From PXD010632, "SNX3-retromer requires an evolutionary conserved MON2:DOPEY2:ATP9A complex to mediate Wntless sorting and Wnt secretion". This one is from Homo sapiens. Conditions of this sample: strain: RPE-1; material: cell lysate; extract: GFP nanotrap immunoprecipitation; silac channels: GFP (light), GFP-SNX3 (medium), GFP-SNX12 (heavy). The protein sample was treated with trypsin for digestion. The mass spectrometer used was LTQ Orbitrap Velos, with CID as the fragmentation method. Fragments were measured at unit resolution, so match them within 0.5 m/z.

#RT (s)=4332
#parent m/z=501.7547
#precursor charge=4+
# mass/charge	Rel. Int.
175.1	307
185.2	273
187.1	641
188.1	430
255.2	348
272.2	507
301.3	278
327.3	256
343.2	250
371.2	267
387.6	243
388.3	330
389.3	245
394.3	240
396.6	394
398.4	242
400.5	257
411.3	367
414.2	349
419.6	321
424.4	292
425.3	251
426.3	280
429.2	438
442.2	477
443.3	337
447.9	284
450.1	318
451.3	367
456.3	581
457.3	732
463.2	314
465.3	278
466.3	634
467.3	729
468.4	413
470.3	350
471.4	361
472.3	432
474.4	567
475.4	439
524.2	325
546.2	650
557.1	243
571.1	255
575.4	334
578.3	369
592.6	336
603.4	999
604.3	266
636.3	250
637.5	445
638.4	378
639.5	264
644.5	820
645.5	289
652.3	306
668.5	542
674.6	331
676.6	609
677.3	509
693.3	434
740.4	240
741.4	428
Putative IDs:
  DHASIQM[Oxidation]NVAEVDK[Label:13C(6)15N(2)]VTGR[Label:13C(6)15N(4)] (confidence 99%)
Share of listed intensity explained: 17% | Bond coverage: 9 of 17 | Taxon: Homo sapiens | Residues whose order the peaks leave open: D1-I5, V9-V12, T16-G17
Fragment matches: 185.2 -> y1, 343.2 -> y3, 400.5 -> b7^2+, 442.2 -> y4, 524.2 -> b5, 546.2 -> y10^2+, 578.3 -> y5, 603.4 -> y11^2+, 652.3 -> b6, 693.3 -> y6